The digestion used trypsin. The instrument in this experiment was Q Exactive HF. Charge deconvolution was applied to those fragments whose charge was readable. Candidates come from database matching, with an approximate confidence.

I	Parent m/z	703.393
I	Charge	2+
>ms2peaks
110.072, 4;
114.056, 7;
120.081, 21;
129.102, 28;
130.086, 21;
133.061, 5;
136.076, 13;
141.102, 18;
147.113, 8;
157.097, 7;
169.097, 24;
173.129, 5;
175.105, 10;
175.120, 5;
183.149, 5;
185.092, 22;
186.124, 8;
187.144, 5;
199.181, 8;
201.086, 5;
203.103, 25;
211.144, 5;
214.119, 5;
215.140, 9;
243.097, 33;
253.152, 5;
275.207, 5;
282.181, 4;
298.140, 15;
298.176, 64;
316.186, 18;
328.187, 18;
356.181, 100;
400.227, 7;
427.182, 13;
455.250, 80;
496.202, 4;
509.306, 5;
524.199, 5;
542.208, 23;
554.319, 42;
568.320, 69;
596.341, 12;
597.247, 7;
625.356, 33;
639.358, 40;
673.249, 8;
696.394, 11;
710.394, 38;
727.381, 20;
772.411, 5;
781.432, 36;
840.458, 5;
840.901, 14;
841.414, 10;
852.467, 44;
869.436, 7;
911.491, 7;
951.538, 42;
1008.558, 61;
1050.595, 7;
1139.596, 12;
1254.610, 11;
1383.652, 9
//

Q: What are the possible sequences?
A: [Acetyl]-AELVVAAAAPAPAGR
Match confidence: 0.99
Lower-ranked matches: none

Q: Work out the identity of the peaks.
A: y_1 (175.120), y_4 (400.227), y_6 (568.320), y_7 (639.358), y_8 (710.394), y_9 (781.432), y_10 (852.467), y_11 (951.538), b_1 (114.056), b_2 (243.097), b_3 (356.181), b_4 (455.250), b_5 (554.319), b_6 (625.356), b_7 (696.394), a_3 (328.187), int AP-CO (141.102), int AP (169.097), int AAA (214.119)

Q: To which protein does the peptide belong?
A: UDP-N-acetylglucosamine pyrophosphorylase (LOC100834220, I1I1X3), residues 2 to 16.

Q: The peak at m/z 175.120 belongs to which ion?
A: mz=175.120; ion=y_1; description=the last residue (R), charge 1+

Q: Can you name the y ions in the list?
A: y1, y4, y6, y7, y8, y9, y10 and y11.